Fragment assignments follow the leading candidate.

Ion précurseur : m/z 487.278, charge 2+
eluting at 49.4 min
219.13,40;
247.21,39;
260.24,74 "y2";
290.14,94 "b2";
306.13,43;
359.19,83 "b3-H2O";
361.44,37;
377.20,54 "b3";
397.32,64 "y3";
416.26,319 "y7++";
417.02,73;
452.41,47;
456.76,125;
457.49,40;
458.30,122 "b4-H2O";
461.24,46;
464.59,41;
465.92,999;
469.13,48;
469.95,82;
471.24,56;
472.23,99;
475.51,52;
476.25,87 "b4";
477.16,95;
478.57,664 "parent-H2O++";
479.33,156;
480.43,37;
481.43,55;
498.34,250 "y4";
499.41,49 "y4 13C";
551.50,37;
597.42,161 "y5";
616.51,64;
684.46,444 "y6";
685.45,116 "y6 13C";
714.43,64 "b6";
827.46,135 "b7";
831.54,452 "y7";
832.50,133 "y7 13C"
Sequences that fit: {"[Carbamyl]-VFSVTHIK": "85%", "other": "15%"}
Taxon: Mus musculus
Observed mass: 972.541 Da

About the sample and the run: In terms of species, the sample is from Mus musculus. Proteolysis was carried out with trypsin. Instrument: Orbitrap Fusion ETD (fragmentation by CID). Fragment m/z values are accurate only to about 0.5.